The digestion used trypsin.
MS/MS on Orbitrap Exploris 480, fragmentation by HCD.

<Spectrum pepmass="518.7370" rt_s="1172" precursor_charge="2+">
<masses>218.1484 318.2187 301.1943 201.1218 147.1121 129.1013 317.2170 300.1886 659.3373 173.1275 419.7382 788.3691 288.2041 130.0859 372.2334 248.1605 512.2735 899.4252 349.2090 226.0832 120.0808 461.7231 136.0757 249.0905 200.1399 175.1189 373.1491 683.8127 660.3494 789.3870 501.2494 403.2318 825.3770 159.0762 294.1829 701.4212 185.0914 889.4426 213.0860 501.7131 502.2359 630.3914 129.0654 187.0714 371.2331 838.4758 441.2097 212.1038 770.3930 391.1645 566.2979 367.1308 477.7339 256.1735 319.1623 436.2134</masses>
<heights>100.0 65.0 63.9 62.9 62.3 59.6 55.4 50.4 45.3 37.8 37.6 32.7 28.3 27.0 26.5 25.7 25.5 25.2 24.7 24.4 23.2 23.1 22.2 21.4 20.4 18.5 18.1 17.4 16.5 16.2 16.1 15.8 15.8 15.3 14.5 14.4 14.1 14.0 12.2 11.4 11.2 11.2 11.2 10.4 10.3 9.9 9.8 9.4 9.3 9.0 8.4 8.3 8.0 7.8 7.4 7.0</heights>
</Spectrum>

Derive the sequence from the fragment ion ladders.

Neutral mass 1035.459 Da (precursor m/z 518.7370, 2+).

y ladder as read from the C-terminus, with water plus a proton (19.018) as the base:
y1 147.1121: +128.0943 = K
y2 248.1605: +101.0484 = T
y3 349.2090: +101.0485 = T
y4 512.2735: +163.0645 = Y
y5 659.3373: +147.0638 = F
y6 788.3691: +129.0318 = E
What is left from the last y ion to MH+: 248.10 = a mass that would fit F + T, or M(+15.99) + T

These singly charged ions give only part of the sequence: {248.10}EFYTTK.

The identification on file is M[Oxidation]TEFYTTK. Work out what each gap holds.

248.10 = M[Oxidation]T (calculated 248.083)
Calculated mass 1035.458 Da; observed 1035.459 Da.

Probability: 99%
Peak assignments: 147.1121 (y1); 248.1605 (y2); 349.2090 (y3); 512.2735 (y4); 659.3373 (y5); 788.3691 (y6); 889.4426 (y7); 249.0905 (b2); 129.1013 (y1-H2O); 130.0859 (y1-NH3); 436.2134 (y7-H2O^2+); 185.0914 (b2-CH4SO); 120.0808 (imm(F)); 136.0757 (imm(Y))